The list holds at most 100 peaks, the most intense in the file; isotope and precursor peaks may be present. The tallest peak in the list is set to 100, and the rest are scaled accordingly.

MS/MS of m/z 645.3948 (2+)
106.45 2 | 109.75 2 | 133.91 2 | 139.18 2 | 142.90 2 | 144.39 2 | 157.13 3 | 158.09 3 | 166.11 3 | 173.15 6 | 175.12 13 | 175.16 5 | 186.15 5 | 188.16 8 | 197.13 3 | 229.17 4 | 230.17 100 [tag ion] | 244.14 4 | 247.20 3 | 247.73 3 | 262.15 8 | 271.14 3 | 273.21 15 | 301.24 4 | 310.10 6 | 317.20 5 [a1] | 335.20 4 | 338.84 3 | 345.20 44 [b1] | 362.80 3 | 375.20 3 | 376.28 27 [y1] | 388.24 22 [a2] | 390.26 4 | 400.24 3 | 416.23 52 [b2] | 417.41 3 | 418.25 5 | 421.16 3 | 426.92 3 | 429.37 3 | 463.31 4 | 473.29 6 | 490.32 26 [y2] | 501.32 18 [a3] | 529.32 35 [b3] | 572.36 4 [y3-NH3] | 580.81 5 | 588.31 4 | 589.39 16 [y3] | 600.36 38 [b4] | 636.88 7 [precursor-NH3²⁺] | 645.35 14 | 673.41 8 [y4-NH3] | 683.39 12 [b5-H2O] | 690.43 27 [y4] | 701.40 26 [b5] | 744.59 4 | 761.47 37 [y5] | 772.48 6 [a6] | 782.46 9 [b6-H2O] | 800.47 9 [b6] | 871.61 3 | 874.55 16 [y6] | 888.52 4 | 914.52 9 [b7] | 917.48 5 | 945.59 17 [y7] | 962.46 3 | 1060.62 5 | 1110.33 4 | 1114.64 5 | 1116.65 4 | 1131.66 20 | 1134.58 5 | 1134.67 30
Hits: {"(tmt)-DAIATVNK(tmt)": "99%"}
Theoretical neutral mass: 1288.7756 Da
Intensity explained: 68%
Observed mass: 1288.775 Da
Residues whose order the peaks leave open: none

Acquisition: Enzymatic digestion was performed using trypsin. Measured on Orbitrap Fusion Lumos.